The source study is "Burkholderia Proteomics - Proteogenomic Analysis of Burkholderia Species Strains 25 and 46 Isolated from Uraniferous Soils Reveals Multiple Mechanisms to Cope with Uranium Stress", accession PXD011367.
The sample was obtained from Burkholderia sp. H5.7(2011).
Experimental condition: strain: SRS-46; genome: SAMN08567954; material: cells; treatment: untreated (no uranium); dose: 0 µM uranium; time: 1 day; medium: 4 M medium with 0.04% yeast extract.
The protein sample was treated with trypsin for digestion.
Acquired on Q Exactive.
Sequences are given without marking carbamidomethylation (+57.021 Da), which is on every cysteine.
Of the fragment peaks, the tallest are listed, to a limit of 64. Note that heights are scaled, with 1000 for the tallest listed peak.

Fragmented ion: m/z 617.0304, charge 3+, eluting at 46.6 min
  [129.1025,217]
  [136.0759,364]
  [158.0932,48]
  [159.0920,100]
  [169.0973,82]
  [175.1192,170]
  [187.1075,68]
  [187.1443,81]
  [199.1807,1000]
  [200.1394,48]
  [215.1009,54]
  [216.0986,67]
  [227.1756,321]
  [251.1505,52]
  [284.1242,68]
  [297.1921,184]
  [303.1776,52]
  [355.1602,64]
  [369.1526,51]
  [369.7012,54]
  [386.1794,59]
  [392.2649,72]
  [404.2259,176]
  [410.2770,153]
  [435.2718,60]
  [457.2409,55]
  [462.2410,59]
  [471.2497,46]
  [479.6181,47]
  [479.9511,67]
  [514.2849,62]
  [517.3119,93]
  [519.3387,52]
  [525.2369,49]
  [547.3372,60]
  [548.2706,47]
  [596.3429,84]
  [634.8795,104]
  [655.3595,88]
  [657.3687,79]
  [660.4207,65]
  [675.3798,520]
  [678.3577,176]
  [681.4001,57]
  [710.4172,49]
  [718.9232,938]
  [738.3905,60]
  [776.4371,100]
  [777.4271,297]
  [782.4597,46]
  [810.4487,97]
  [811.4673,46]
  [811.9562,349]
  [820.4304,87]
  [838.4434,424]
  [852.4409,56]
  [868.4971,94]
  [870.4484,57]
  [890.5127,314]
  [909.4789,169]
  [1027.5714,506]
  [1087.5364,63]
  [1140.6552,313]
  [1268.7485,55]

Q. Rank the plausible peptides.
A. LIADPAKLHLVNEFLR
Reliability: firm

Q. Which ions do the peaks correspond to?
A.
199.1807	a2
718.9232	y12²⁺
1027.5714	y8
811.9562	y14²⁺
227.1756	b2
890.5127	y7
1140.6552	y9
777.4271	y6
297.1921	internal PAK
678.3577	y5
175.1192	y1
410.2770	internal PAKL
634.8795	y10²⁺
776.4371	y13²⁺
868.4971	y15²⁺
169.0973	internal PA
284.1242	internal ADP
660.4207	internal PAKLHL
355.1602	internal ADPA
514.2849	y8²⁺
435.2718	y3
547.3372	internal PAKLH
1268.7485	y10
251.1505	internal LH
158.0932	y1-NH3
200.1394	internal AK